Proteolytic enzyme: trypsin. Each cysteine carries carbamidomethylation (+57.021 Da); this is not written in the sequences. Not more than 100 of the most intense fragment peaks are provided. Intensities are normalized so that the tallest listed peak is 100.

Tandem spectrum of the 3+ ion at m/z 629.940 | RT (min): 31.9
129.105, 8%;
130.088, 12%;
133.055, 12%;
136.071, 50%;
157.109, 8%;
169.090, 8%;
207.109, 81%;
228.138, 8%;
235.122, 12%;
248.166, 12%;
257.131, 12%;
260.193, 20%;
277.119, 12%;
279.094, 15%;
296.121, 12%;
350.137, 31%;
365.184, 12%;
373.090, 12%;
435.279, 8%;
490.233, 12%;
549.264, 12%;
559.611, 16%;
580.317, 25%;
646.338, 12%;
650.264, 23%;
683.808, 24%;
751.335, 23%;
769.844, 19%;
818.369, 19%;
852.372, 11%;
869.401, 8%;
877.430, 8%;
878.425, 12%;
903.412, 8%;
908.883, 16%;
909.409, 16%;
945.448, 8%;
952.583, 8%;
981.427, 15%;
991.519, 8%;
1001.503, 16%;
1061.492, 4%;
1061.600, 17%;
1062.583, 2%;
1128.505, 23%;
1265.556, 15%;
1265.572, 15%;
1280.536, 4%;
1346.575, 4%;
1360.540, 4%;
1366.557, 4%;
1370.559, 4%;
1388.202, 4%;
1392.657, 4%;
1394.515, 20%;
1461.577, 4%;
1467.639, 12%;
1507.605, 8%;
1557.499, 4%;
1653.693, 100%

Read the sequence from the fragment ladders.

Taking the precursor at m/z 629.940 with its charge of 3+, we get a neutral mass of 1886.798 Da.

y fragments, read from the C-terminus, starting with one water and one proton (19.018):
y2 260.193: +241.175 = maybe K + L/I; order not shown
y4 490.233: +230.040 = tentatively D + D
y5 650.264: +160.031 = C(+57.02)
y7 852.372: +202.108 = tentatively T + T
y8 981.427: +129.055 = E
y9 1128.505: +147.078 = F
y10 1265.556: +137.051 = H
y12 1467.639: +202.083 = maybe A + M, or T + T; order not shown
y14 1653.693: +186.054 = maybe A + D, or E + G; order not shown
What remains between the final y ion and the whole peptide (MH+)? 234.11 = maybe A + Y, or F + S, or H + P; order not shown

Partial sequence: <234.11><186.054><202.083>HFE<202.108>C<230.040><241.175>.

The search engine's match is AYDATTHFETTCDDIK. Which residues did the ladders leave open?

234.11 Da is AY, whose residues add up to 234.100.
186.054 Da is DA, whose residues add up to 186.064.
202.083 Da is TT, whose residues add up to 202.095.
202.108 Da is TT, whose residues add up to 202.095.
230.040 Da is DD, whose residues add up to 230.054.
241.175 Da is IK, whose residues add up to 241.179.
Its calculated mass is 1886.799 Da, and the precursor gives 1886.798.

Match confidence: confident
Interpreted peaks: 1653.693 (y14), 207.109 (a2), 350.137 (b3), 683.808 (y11^2), 650.264 (y5), 1128.505 (y9), 751.335 (y6), 260.193 (y2), 769.844 (y13^2), 818.369 (y14-H2O^2), 908.883 (y15^2), 279.094 (internal-YD), 981.427 (y8), 1265.556 (y10), 130.088 (y1-NH3), 277.119 (internal-FE), 490.233 (y4), 1467.639 (y12), 852.372 (y7), 129.105 (y1-H2O), 1366.557 (y11)